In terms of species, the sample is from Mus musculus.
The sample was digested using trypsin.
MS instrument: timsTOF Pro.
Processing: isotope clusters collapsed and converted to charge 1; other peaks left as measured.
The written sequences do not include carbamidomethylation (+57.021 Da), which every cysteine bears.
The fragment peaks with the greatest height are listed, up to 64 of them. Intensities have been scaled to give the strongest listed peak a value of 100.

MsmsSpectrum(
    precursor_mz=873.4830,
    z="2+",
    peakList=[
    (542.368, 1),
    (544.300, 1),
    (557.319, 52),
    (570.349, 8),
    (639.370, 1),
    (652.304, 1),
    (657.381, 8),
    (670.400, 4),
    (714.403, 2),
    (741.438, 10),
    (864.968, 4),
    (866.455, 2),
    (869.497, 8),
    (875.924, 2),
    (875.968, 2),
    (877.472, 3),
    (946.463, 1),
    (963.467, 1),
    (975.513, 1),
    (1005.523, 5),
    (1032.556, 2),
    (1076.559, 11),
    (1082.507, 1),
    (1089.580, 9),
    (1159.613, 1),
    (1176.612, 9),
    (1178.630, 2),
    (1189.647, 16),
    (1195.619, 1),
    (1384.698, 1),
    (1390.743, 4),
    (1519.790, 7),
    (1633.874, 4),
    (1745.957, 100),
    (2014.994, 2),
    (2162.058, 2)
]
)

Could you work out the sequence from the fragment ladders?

The precursor at m/z 873.4830, charge 2+, has a neutral mass of 1744.951 Da.

y ladder from the C-terminus, baseline water + proton = 19.018:
y ion 557.319: +538.301 = residues left unassigned
y ion 670.400: +113.081 = L/I
y ion 741.438: +71.038 = A
y ion 869.497: +128.059 = Q
y ion 1032.556: +163.059 = Y
y ion 1089.580: +57.024 = G
y ion 1176.612: +87.032 = S
y ion 1390.743: +214.131 = maybe L/I + T; order not shown
y ion 1519.790: +129.047 = E
MH+ - last y ion: 226.17 = maybe L/I + L/I

b-ion ladder, read starting at the N-terminus, from a single proton (1.007):
b ion 570.349: +569.342 = residues left unassigned
b ion 657.381: +87.032 = S
b ion 714.403: +57.022 = G
b ion 877.472: +163.069 = Y
b ion 1005.523: +128.051 = Q
b ion 1076.559: +71.036 = A
b ion 1189.647: +113.088 = L/I
What remains between the final b ion and the whole peptide (MH+, less water)? 538.30 = residues left unassigned

That gives {226.17}E{214.131}SGYQAL{538.301}; these steps do not settle the rest. Each L may be isoleucine.

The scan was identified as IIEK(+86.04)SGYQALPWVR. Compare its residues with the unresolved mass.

226.17 Da is II, whose residues add up to 226.168.
214.131 Da is K(+86.04), whose residues add up to 214.132.
538.301 Da is PWVR, whose residues add up to 538.302.
Its calculated mass is 1744.951 Da, and the precursor gives 1744.951.

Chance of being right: 90%
Ions assigned:
544.300	IEK(+86.04)S internal
557.319	y(4)
570.349	b(4)
639.370	b(5)-18
657.381	b(5)
670.400	y(5)
714.403	b(6)
741.438	y(6)
864.968	precursor-17(2+)
869.497	y(7)
877.472	b(7)
1005.523	b(8)
1032.556	y(8)
1076.559	b(9)
1089.580	y(9)
1176.612	y(10)
1189.647	b(10)
1390.743	y(11)
1519.790	y(12)
1745.957	precursor